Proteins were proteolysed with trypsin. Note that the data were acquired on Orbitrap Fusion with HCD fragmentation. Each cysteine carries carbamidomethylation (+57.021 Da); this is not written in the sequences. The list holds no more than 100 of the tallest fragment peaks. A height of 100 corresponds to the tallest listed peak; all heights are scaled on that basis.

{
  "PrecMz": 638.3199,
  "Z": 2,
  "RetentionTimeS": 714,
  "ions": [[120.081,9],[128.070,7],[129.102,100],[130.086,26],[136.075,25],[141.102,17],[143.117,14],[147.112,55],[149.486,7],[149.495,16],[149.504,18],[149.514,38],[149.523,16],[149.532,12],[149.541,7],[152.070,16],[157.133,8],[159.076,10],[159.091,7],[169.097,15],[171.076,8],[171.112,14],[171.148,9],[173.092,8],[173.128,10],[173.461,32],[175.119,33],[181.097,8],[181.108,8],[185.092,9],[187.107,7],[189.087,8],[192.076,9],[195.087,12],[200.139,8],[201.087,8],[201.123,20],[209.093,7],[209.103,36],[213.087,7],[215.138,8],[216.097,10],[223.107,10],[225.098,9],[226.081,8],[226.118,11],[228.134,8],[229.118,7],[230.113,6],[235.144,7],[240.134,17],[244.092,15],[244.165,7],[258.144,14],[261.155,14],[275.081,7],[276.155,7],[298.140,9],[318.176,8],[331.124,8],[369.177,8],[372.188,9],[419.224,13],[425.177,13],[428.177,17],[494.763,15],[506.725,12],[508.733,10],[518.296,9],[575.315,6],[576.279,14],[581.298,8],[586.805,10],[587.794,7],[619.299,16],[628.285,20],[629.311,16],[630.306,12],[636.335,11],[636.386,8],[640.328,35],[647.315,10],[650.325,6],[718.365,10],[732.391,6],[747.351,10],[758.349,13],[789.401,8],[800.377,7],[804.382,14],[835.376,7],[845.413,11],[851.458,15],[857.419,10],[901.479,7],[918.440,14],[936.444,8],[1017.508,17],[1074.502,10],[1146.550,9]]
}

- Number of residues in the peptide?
  It has 12 residues.

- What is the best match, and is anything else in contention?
  - TGEHSFVVTGNK 99%

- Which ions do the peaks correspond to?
  120.08: immonium F | 129.10: y1-H2O | 130.09: y1-NH3 | 147.11: y1 | 159.08: b2 | 261.16: y2 | 318.18: y3 | 419.22: y4 | 425.18: b4 | 494.76: y9^2 | 518.30: y5 | 587.79: y11^2 | 629.31: prec-H2O^2 | 758.35: b7 | 851.46: y8 | 857.42: b8